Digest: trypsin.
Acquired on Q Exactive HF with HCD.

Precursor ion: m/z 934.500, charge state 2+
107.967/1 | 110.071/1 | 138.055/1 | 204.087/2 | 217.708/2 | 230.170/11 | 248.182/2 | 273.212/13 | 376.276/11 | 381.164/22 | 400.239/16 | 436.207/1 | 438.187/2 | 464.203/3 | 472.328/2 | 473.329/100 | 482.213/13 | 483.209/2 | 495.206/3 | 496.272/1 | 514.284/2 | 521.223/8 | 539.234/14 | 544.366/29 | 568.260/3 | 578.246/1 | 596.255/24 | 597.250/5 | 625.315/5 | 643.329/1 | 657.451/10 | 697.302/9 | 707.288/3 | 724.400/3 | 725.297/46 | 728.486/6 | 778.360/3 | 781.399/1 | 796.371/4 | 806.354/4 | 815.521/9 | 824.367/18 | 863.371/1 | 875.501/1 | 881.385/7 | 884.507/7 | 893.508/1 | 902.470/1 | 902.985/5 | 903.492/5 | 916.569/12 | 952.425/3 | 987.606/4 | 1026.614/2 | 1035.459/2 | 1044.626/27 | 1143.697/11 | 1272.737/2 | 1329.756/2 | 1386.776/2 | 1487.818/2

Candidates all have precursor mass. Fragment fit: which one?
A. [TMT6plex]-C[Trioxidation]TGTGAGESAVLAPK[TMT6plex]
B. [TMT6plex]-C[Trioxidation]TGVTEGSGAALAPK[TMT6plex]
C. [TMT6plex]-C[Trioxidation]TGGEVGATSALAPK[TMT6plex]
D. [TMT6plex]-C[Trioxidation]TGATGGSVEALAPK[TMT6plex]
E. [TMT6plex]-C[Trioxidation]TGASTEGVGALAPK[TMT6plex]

C. How many b and y ions does each candidate match? 11 for A, 11 for B, 22 for C, 11 for D and 12 for E.

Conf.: 90%
Peak assignments: 230.170: intact tag, 376.276: y1, 381.164: b1, 464.203: b2-H2O, 473.329: y2, 482.213: b2, 521.223: b3-H2O, 539.234: b3, 544.366: y3, 568.260: a4, 578.246: b4-H2O, 596.255: b4, 657.451: y4, 697.302: a5, 707.288: b5-H2O, 725.297: b5, 728.486: y5, 796.371: a6, 806.354: b6-H2O, 815.521: y6, 824.367: b6, 863.371: b7-H2O, 881.385: b7, 916.569: y7, 952.425: b8, 987.606: y8, 1026.614: y9-H2O, 1035.459: b9-H2O, 1044.626: y9, 1143.697: y10, 1272.737: y11, 1329.756: y12, 1386.776: y13, 1487.818: y14